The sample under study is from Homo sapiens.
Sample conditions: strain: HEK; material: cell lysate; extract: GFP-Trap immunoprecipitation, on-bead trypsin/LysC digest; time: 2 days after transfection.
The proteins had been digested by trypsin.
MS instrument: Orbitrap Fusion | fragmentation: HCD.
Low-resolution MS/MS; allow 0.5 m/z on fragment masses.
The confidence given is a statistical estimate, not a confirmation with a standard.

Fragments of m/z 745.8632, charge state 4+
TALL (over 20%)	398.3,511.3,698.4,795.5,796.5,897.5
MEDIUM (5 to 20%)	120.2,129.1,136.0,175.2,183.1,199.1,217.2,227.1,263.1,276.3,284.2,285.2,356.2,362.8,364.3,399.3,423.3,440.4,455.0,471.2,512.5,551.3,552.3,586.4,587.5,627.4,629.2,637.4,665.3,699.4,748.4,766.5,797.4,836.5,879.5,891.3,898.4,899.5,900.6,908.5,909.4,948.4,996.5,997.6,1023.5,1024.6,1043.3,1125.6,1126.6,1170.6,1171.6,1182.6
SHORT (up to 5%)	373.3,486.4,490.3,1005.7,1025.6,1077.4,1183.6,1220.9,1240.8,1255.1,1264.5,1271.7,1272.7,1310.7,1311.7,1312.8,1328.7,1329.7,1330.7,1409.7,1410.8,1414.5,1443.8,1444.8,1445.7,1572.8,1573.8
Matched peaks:
  175.2 y1
  285.2 b2
  398.3 b3 or y6^2
  423.3 y3
  455.0 y7^2
  511.3 b4
  551.3 y4
  698.4 y5
  699.4 y5 isotope
  748.4 b7-H2O
  766.5 b7
  795.5 y6
  796.5 y6 isotope
  879.5 b8-H2O
  897.5 b8
  898.4 b8 isotope
  908.5 y7
  909.4 y7 isotope
  996.5 b9
  997.6 b9 isotope
  1023.5 y8
  1024.6 y8 isotope
  1125.6 b10
  1126.6 b10 isotope
  1170.6 y9
  1171.6 y9 isotope
  1182.6 b11
  1183.6 b11 isotope
  1271.7 y10
  1272.7 y10 isotope
  1310.7 y11-H2O
  1328.7 y11
  1329.7 y11 isotope
  1443.8 y12
  1444.8 y12 isotope
  1572.8 y13
  1573.8 y13 isotope
Peptide call: FHLLPGTMVEGPEEDGTFDLPFQFTR 99%
Mods: none
Elemental formula: C137H198N32O41S
Theoretical neutral mass: 2979.4113 Da
Precursor mass error: +4.2 ppm
Share of listed intensity explained: 63%
Backbone bonds with an ion: 19 of 25
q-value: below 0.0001
Protein: Cdc42 effector protein 2 (CDC42EP2, O14613)
Location: 62-87
Precursor neutral mass: 2979.424 Da
Residues whose order the peaks leave open: F1-H2, P5-T7, P12-E13, F24-T25